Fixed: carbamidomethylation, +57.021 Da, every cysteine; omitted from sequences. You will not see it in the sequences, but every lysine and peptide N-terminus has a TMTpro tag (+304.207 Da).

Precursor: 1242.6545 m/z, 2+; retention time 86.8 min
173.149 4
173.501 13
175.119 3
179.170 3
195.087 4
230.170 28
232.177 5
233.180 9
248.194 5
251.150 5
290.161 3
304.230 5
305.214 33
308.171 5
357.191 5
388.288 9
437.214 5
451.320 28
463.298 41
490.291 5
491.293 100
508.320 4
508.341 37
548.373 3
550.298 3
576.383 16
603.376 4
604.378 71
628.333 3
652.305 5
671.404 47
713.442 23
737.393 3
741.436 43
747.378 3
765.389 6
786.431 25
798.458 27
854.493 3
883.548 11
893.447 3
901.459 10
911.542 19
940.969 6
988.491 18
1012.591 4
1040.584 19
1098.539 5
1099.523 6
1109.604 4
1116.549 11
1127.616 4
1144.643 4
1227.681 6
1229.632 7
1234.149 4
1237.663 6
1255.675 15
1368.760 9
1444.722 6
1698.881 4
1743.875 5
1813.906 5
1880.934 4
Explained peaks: 451.320 y(1), 508.341 y(2), 671.404 y(3), 786.431 y(4), 901.459 y(5), 988.491 y(6), 1116.549 y(7), 1229.632 y(8), 1444.722 y(10), 1743.875 y(13), 1880.934 y(14), 940.969 y(14)++, 491.293 b(1), 604.378 b(2), 741.436 b(3), 798.458 b(4), 911.542 b(5), 1040.584 b(6), 1127.616 b(7), 1255.675 b(8), 1368.760 b(9), 1698.881 b(12), 1813.906 b(13), 1098.539 y(7)-H2O, 1099.523 y(7)-NH3, 1109.604 b(7)-H2O, 1237.663 b(8)-H2O, 463.298 a(1), 576.383 a(2), 713.442 a(3), 883.548 a(5), 1012.591 a(6), 1227.681 a(8), 1234.149 parent-NH3++, 195.087 internal HG, 251.150 internal LH, 308.171 internal LHG, 437.214 internal HGLE, 305.214 intact tag
Interpretation: WLHGLESQIQSDDYGK
ID confidence: 0.99
PTMs: only the fixed ones
Precursor mass error: +0.1 ppm
Share of listed intensity explained: 83%
Backbone bonds with an ion: 15 of 15
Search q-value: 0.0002
Protein: Spectrin beta chain (Sptbn1, A6JQC5)
Precursor neutral mass: 2483.294 Da

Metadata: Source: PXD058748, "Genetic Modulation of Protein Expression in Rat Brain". Taxon: Rattus norvegicus. The sample: material: whole brain. The sample was digested using trypsin. MS/MS on Orbitrap Fusion, fragmentation by HCD.